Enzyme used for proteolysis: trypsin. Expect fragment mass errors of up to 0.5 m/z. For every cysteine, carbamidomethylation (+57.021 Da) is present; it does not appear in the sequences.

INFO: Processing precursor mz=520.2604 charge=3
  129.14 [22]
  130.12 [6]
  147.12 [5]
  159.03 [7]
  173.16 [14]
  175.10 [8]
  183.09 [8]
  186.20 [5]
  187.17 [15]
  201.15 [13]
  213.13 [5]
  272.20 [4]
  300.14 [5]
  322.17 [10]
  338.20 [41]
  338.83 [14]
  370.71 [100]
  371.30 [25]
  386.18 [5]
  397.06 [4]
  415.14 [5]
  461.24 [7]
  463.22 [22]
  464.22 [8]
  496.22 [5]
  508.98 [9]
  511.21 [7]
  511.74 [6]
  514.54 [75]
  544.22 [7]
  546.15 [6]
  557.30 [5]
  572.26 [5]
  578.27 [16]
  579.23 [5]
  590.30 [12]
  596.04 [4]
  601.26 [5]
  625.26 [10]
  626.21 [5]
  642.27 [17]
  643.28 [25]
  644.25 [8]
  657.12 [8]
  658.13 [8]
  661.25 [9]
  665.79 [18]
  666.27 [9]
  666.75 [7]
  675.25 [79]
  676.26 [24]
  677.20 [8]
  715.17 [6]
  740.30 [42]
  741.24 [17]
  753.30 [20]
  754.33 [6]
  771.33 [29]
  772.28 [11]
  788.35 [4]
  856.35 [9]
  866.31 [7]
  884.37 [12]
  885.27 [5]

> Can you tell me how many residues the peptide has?
Length: 12 residues.

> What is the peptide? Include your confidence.
EVEREQLPDKCR (0.99)

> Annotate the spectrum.
y1+ (175.10); y3+ (463.22); y4+ (578.27); y5+ (675.25); y5++ (338.20); y6+ (788.35); y9++ (601.26); y10++ (665.79); b5+ (643.28); b5++ (322.17); b6+ (771.33); b7+ (884.37); b4-H2O+ (496.22); b5-H2O+ (625.26); b6-H2O+ (753.30); a2+ (201.15); prec-H2O+++ (514.54); y3+ iso1 (464.22); y4+ iso1 (579.23); b5+ iso1 (644.25); y5+ iso1 (676.26); b6+ iso1 (772.28); b7+ iso1 (885.27)

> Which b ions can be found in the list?
b5, b6 and b7.

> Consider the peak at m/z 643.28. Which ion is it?
For m/z 643.28, the assignment is b5+: the first 5 residues (EVERE), charge 1+.

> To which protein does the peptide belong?
Alpha-2-macroglobulin-like protein 1 (A2ML1, A8K2U0), residues 269 to 280.